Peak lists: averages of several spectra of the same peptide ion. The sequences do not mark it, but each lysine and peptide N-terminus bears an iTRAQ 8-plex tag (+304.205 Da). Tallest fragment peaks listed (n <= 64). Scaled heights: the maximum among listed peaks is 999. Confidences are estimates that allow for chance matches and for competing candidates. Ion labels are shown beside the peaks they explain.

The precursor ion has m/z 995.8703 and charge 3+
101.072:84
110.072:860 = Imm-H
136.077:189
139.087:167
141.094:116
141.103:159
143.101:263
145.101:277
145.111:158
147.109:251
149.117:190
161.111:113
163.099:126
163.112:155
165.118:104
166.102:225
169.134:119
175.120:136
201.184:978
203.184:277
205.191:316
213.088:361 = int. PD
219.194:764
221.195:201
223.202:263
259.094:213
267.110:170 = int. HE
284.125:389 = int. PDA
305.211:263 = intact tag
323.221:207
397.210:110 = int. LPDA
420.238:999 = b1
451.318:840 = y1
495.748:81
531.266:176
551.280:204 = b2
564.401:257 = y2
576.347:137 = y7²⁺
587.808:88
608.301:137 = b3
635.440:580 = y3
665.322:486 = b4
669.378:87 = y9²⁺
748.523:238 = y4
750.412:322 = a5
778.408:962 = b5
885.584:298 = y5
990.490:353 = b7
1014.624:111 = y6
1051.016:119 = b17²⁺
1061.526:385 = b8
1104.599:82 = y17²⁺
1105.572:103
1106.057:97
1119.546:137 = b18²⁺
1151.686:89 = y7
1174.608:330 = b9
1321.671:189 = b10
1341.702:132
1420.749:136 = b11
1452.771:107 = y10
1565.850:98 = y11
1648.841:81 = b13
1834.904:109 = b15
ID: DMGGLPDALFVIDADHEHIAIK, 0.99
Molecular formula: C120[13C]14H213N33[15N]2O39S
Taxon: Escherichia coli
Stretches of unproven order: P6-D7, A14-D15

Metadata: Organism: Escherichia coli. Precursors were fragmented using HCD.